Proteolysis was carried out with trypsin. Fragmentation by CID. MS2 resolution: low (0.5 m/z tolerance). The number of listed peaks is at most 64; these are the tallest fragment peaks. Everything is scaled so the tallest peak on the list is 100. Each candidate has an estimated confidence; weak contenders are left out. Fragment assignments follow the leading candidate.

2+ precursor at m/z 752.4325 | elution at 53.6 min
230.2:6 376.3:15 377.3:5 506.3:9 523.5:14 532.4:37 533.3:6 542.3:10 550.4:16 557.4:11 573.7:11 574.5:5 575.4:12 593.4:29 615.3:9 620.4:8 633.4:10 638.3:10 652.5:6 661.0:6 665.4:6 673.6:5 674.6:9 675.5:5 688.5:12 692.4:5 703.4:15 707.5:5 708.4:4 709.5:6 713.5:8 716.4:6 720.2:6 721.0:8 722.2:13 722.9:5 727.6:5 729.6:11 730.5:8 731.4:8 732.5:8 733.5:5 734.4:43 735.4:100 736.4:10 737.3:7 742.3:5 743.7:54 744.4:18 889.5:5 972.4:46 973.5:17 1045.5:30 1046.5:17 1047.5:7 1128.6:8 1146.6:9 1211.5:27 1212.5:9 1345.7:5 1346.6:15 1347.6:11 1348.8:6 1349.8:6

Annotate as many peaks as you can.
- 376.3: y1
- 377.3: y1 iso1
- 532.4: y2
- 533.3: y2 iso1
- 573.7: y7^2+
- 615.3: b3
- 716.4: a4
- 743.7: parent-H2O^2+
- 744.4: b4
- 889.5: y5
- 972.4: b6
- 973.5: b6 iso1
- 1128.6: b7
- 1146.6: y7

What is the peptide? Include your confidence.
1. [TMT6plex]-QQEELDRK[TMT6plex] [95%]

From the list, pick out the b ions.
b3, b4, b6 and b7.

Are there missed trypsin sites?
1 left uncut: after R7.

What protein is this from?
Secretory carrier-associated membrane protein 2 (SCAMP2, O15127), residues 88 to 95.